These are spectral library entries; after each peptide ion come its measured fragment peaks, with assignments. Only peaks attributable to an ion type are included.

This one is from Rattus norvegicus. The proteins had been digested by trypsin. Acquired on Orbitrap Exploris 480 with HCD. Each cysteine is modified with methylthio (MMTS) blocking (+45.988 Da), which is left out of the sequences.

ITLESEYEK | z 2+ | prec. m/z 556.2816
- 129.102 (0.17) y1-H2O
- 130.086 (0.08) y1-NH3
- 136.076 (0.27) imm. Y
- 147.113 (0.18) y1
- 187.144 (0.76) a2
- 197.128 (0.23) b2-H2O
- 215.139 (0.88) b2
- 243.134 (0.15) internal LE
- 276.155 (0.09) y2
- 310.212 (0.10) b3-H2O
- 439.219 (0.17) y3
- 655.293 (0.40) y5
- 784.335 (0.46) y6
- 897.420 (1.00) y7
- 998.468 (0.73) y8
Estimated probability: 99%

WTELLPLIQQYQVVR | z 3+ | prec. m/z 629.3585
- 136.076 (0.46) imm. Y
- 159.091 (0.30) imm. W
- 175.119 (0.36) y1
- 183.149 (0.15) internal LP-CO
- 199.180 (0.27) internal LL-CO
- 211.144 (0.20) internal LP
- 227.176 (0.16) internal LL
- 242.152 (0.17) internal IQ
- 243.134 (0.19) internal EL
- 274.187 (0.18) y2
- 373.255 (0.18) y3
- 501.314 (0.32) y4
- 530.260 (0.26) b4
- 622.367 (0.17) y10++
- 643.341 (0.32) b5
- 664.379 (0.71) y5
- 740.398 (0.29) b6
- 792.435 (0.90) y6
- 853.477 (0.33) b7
- 903.469 (0.35) y7-NH3
- 920.495 (1.00) y7
- 1033.583 (0.22) y8
- 1243.724 (0.18) y10
Estimated probability: 99%

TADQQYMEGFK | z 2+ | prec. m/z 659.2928
- 129.102 (0.15) y1-H2O
- 130.086 (0.15) y1-NH3
- 136.076 (0.49) imm. Y
- 145.097 (1.00) a2
- 147.113 (0.36) y1
- 173.092 (0.58) b2
- 288.119 (0.19) b3
- 351.203 (0.26) y3
- 480.246 (0.23) y4
- 611.283 (0.29) y5
- 774.348 (0.61) y6
- 885.381 (0.19) y7-NH3
- 902.407 (0.39) y7
- 1013.440 (0.21) y8-NH3
- 1030.469 (0.19) y8
- 1128.474 (0.10) y9-NH3
- 1145.494 (0.60) y9
Estimated probability: 99%

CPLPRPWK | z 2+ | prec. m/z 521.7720
- 122.009 (0.05) a1
- 129.102 (0.06) y1-H2O
- 130.086 (0.05) y1-NH3
- 147.113 (0.07) y1
- 183.149 (0.16) internal PL-CO
- 211.144 (0.08) internal PL
- 219.062 (0.24) a2
- 247.057 (0.29) b2
- 254.161 (0.05) internal PR
- 342.202 (0.05) y5++
- 360.141 (0.04) b3
- 398.744 (0.03) y6++
- 447.271 (0.18) y7++
- 666.376 (0.04) y5-NH3
- 683.398 (1.00) y5
- 796.482 (0.23) y6
- 893.535 (0.05) y7
- 896.424 (0.03) b7
Estimated probability: 99%